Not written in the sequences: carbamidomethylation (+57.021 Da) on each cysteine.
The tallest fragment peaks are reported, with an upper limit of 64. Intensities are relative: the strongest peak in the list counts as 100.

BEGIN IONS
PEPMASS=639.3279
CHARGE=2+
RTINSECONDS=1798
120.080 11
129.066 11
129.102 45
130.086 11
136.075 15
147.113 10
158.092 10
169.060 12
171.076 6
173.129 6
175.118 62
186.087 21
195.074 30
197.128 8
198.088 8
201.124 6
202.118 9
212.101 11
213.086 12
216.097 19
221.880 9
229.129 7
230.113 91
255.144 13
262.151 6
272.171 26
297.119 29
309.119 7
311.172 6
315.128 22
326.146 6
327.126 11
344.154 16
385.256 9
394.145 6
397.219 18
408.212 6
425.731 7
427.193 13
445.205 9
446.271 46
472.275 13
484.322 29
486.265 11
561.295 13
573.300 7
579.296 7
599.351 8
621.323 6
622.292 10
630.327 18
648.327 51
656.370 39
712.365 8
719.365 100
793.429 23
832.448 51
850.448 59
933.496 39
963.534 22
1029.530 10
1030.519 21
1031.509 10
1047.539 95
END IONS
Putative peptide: EGQLGHGDVLPR
Probability: 99%
Alternatives: none close
PTMs: none | Molecular formula: C54H88N18O18 | Matched intensity: 35% | Cleavages seen: 9 of 11 | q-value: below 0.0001 | Taxon: Mus musculus | Observed mass: 1276.641 Da | Residues the ladder does not order: E1-Q3
Assignments: y1-17 158.092, b2-18 169.060, y1 175.118, y2-17 255.144, y2 272.171, b3-18 297.119, b3 315.128, y3 385.256, y7^2 397.219, y8^2 425.731, y4 484.322, y5 599.351, b6 622.292, precursor-18^2 630.327, y6 656.370, y7 793.429, y8-18 832.448, y8 850.448, y9 963.534
Further peaks fit a co-eluting peptide: TQNTLASDSLAR (2+), giving b2 230.113, b3 344.154, b4 445.205, y4 446.271, y5 561.295, y6 648.327, y7 719.365, y9 933.496, y10 1047.539

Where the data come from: Species of origin: Mus musculus. The sample: material: male germ cells; fraction: fraction 1. Digest: trypsin. MS instrument: Q Exactive HF | fragmentation: HCD.